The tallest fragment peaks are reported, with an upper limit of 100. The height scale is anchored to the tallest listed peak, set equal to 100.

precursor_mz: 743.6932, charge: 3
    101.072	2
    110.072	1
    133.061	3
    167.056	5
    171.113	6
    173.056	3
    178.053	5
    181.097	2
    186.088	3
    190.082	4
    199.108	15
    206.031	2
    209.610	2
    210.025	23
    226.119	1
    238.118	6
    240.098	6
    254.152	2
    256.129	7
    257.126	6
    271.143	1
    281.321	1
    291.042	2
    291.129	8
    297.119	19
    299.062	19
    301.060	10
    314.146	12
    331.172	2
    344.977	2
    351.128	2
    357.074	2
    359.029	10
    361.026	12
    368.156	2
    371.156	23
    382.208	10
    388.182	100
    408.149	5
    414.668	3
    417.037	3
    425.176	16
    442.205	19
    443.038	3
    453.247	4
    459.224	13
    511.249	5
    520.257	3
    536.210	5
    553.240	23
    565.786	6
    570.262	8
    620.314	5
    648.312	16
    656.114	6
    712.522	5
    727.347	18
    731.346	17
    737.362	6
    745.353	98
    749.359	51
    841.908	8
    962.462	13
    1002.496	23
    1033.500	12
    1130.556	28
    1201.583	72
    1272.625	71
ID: QGQQQPAAAAEHTPGVQAAPTGN
Estimated confidence: strong, 90%
Chemical formula: C92H145N31O34 | Calculated mass: 2228.0570 Da | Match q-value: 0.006 | Organism: Chlamydomonas reinhardtii | Stretches of unproven order: Q1-G2, P6-A18
Peak assignments: 101.072 a1+, 110.072 immonium H, 133.061 y1+, 173.056 y2-NH3+, 186.088 b2+, 190.082 y2+, 238.118 int(TPG-H2O), 254.152 int(PGV), 256.129 int(TPG), 291.129 y3+, 297.119 b3-NH3+, 314.146 b3+, 368.156 int(EHT), 371.156 y4-NH3+, 382.208 int(PGVQ), 388.182 y4+, 425.176 b4-NH3+, 442.205 b4+, 453.247 int(PGVQA), 459.224 y5+, 511.249 int(PAAAAE), 553.240 b5-NH3+, 570.262 b5+, 737.362 y16-H2O++

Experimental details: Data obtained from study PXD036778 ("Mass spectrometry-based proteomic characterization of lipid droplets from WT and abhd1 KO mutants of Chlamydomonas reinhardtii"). Species: Chlamydomonas reinhardtii. Lipid droplets were isolated from nitrogen-starved Chlamydomonas reinhardtii wild type and two abhd1 insertional knockout mutants. Label-free proteomics compares the LD protein composition between the mutants and wild type, with three replicates each. The sample: material: isolated lipid droplets; treatment: nitrogen starvation; genotype: abhd1-2 knockout. For digestion, trypsin was used. Instrument of acquisition: Q Exactive HF.